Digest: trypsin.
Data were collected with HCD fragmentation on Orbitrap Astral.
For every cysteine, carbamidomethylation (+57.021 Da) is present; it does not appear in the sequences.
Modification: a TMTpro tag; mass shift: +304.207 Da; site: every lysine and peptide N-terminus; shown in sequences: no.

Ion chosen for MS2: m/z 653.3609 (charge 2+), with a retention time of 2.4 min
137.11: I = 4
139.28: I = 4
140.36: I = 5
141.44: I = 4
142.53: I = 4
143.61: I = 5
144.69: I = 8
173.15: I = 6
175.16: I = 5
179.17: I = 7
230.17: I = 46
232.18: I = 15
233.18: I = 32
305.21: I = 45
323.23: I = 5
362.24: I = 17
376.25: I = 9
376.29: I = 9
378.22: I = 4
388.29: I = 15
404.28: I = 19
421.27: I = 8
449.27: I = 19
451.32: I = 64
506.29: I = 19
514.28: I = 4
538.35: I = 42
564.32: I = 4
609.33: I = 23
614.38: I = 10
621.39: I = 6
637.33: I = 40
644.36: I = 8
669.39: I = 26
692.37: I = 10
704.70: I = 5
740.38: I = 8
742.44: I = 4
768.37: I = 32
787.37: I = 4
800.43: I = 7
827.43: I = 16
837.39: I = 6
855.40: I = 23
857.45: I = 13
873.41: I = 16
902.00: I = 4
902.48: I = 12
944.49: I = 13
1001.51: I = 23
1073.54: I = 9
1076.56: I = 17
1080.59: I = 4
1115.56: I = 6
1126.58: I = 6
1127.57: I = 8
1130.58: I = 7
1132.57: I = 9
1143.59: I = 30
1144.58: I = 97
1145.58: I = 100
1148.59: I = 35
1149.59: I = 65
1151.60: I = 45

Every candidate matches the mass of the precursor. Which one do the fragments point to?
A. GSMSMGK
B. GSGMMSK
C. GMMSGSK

The answer is GSGMMSK, option B.

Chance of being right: 0.99
Ions assigned: 305.21: tag ion | 362.24: b1 | 421.27: a2 | 449.27: b2 | 451.32: y1 | 506.29: b3 | 538.35: y2 | 609.33: a4 | 637.33: b4 | 644.36: parent-H2O^2 | 669.39: y3 | 740.38: a5 | 768.37: b5 | 800.43: y4 | 837.39: b6-H2O | 855.40: b6 | 857.45: y5 | 944.49: y6